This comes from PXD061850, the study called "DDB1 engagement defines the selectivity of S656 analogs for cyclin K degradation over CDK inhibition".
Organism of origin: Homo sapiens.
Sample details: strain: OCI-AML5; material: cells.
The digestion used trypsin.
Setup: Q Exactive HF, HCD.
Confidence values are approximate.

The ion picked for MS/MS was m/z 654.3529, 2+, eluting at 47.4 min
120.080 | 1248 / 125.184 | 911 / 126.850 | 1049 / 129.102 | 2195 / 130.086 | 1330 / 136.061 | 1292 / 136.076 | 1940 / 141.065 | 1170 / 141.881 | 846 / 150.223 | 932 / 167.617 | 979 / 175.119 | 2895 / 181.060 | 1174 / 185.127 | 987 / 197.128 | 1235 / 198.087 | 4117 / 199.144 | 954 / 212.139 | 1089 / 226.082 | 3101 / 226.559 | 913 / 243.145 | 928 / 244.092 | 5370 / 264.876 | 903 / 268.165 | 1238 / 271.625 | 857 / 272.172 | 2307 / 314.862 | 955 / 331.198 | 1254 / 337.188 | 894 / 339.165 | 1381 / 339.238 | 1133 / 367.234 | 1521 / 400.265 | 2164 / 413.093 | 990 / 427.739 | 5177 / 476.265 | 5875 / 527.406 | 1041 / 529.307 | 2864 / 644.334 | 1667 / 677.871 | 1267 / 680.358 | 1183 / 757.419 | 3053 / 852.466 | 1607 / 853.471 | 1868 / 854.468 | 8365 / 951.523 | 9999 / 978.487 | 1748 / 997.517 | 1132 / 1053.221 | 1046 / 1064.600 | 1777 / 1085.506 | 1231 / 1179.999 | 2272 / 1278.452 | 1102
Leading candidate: QDLPPLDEKPR
Estimated confidence: very high, 99%
Other contenders: none close
Modified residues: none | Molecular formula: C57H94N16O19 | Error: +2.4 ppm | Bonds covered: 9 of 10 | From protein: Heat shock 70 kDa protein 4L (HSPA4L, O95757) | Protein positions: 186-196 | Species: Homo sapiens | Neutral mass: 1306.691 Da | Residues the ladder does not order: Q1-D2
Assignments:
175.12 → y_1
226.08 → b_2-H2O
244.09 → b_2
272.17 → y_2
339.17 → b_3-H2O
400.27 → y_3
427.74 → y_7(2+)
476.27 → y_8(2+)
529.31 → y_4
644.33 → y_5
680.36 → int PPLDEK
757.42 → y_6
854.47 → y_7
951.52 → y_8
1064.60 → y_9